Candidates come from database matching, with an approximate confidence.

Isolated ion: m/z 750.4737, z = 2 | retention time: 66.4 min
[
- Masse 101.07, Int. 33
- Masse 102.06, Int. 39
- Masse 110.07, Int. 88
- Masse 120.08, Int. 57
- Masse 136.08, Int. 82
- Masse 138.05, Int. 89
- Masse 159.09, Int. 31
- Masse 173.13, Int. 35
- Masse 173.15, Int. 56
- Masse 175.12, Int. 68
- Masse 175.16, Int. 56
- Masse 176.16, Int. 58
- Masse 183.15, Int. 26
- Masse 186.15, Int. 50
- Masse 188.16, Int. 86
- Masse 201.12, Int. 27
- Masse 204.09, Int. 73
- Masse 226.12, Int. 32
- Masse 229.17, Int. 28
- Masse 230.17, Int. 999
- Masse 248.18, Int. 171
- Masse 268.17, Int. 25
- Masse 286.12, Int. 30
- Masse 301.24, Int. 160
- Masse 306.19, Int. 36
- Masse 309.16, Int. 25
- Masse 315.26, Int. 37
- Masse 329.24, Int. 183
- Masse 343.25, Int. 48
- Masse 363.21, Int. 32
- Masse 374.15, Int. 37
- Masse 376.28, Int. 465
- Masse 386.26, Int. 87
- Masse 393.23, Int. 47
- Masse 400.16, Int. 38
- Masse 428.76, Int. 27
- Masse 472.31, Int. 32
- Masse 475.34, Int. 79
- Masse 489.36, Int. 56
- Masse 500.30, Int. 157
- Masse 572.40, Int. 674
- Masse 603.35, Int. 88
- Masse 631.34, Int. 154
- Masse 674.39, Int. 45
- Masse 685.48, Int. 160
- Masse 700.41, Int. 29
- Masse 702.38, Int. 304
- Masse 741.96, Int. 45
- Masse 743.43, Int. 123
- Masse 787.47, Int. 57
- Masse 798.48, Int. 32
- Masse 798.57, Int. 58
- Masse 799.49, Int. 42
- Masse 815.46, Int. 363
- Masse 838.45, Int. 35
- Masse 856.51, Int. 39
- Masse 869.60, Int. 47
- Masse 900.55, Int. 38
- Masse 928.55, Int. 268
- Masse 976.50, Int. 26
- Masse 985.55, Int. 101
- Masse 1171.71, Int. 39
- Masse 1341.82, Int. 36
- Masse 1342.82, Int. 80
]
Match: [+229.1629]-VGNMALLPVK[+229.1629]
Chance of being right: 99%
Calculated monoisotopic mass: 1498.9311 Da
Error: +1.2 ppm
Share of listed intensity explained: 68%
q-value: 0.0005
Termini: one end was not made by the enzyme
Annotation:
[
- Masse 101.07, Int. 33 unknown
- Masse 102.06, Int. 39 unknown
- Masse 110.07, Int. 88 unknown
- Masse 120.08, Int. 57 unknown
- Masse 136.08, Int. 82 unknown
- Masse 138.05, Int. 89 unknown
- Masse 159.09, Int. 31 unknown
- Masse 173.13, Int. 35 unknown
- Masse 173.15, Int. 56 unknown
- Masse 175.12, Int. 68 unknown
- Masse 175.16, Int. 56 unknown
- Masse 176.16, Int. 58 unknown
- Masse 183.15, Int. 26 unknown
- Masse 186.15, Int. 50 unknown
- Masse 188.16, Int. 86 unknown
- Masse 201.12, Int. 27 unknown
- Masse 204.09, Int. 73 unknown
- Masse 226.12, Int. 32 unknown
- Masse 229.17, Int. 28 unknown
- Masse 230.17, Int. 999 whole tag
- Masse 248.18, Int. 171 unknown
- Masse 268.17, Int. 25 unknown
- Masse 286.12, Int. 30 unknown
- Masse 301.24, Int. 160 a(1)
- Masse 306.19, Int. 36 unknown
- Masse 309.16, Int. 25 unknown
- Masse 315.26, Int. 37 unknown
- Masse 329.24, Int. 183 b(1)
- Masse 343.25, Int. 48 unknown
- Masse 363.21, Int. 32 unknown
- Masse 374.15, Int. 37 int(GNMA)
- Masse 376.28, Int. 465 y(1)
- Masse 386.26, Int. 87 b(2)
- Masse 393.23, Int. 47 unknown
- Masse 400.16, Int. 38 unknown
- Masse 428.76, Int. 27 unknown
- Masse 472.31, Int. 32 a(3)
- Masse 475.34, Int. 79 y(2)
- Masse 489.36, Int. 56 unknown
- Masse 500.30, Int. 157 b(3)
- Masse 572.40, Int. 674 y(3)
- Masse 603.35, Int. 88 a(4)
- Masse 631.34, Int. 154 b(4)
- Masse 674.39, Int. 45 a(5)
- Masse 685.48, Int. 160 y(4)
- Masse 700.41, Int. 29 unknown
- Masse 702.38, Int. 304 b(5)
- Masse 741.96, Int. 45 precursor-17^2+
- Masse 743.43, Int. 123 unknown
- Masse 787.47, Int. 57 a(6)
- Masse 798.48, Int. 32 unknown
- Masse 798.57, Int. 58 y(5)
- Masse 799.49, Int. 42 unknown
- Masse 815.46, Int. 363 b(6)
- Masse 838.45, Int. 35 unknown
- Masse 856.51, Int. 39 unknown
- Masse 869.60, Int. 47 y(6)
- Masse 900.55, Int. 38 a(7)
- Masse 928.55, Int. 268 b(7)
- Masse 976.50, Int. 26 unknown
- Masse 985.55, Int. 101 unknown
- Masse 1171.71, Int. 39 y(9)
- Masse 1341.82, Int. 36 unknown
- Masse 1342.82, Int. 80 unknown
]

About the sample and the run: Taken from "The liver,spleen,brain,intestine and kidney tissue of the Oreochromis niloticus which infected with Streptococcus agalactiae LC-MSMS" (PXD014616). The sample was prepared from Oreochromis niloticus niloticus. Sample conditions: fraction: 10. The proteins had been digested by trypsin. MS/MS on Q Exactive, fragmentation by HCD.